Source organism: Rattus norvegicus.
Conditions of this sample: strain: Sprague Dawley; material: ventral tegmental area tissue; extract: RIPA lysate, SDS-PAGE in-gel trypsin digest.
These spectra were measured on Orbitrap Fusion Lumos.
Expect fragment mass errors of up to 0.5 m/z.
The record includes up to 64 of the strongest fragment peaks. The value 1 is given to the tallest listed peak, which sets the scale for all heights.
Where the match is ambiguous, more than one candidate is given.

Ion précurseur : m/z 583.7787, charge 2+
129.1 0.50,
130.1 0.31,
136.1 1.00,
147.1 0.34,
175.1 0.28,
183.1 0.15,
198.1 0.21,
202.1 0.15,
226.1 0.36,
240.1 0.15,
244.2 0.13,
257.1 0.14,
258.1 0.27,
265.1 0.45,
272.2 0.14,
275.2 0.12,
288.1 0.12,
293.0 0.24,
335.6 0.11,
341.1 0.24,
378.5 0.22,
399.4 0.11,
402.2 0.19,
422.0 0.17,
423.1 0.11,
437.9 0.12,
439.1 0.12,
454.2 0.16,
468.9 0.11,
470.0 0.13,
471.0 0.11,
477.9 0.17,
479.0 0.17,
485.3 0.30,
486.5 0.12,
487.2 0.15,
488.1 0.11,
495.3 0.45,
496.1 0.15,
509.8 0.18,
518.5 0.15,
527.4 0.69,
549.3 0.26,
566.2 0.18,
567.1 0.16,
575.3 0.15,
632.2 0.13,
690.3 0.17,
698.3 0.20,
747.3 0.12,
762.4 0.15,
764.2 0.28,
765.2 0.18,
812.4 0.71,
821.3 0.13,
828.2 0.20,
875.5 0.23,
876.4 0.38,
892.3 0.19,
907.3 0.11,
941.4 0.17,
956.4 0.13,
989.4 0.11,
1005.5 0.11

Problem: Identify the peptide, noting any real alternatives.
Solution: LPQDM[+15.9949]SGFQK
Match confidence: very strong, 99%

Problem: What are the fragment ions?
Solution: y1 = 147.1; y2 = 275.2; y3 = 422.0; y5 = 566.2; y7 = 828.2; y8 = 956.4; y9++ = 527.4; b4 = 454.2; b8 = 892.3; y1-H2O = 129.1; y2-H2O = 257.1; y2-NH3 = 258.1; y5-NH3 = 549.3; a2 = 183.1

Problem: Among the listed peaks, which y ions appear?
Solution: y1, y2, y3, y5, y7, y8 and y9.

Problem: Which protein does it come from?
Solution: Complement component receptor 1-like protein (Cr1l, Q63135), residues 359 to 368.

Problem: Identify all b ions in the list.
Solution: b4 and b8.

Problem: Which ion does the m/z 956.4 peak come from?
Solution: Ion y8 is the peak at m/z 956.4: the last 8 residues (QDMSGFQK), charge 1+.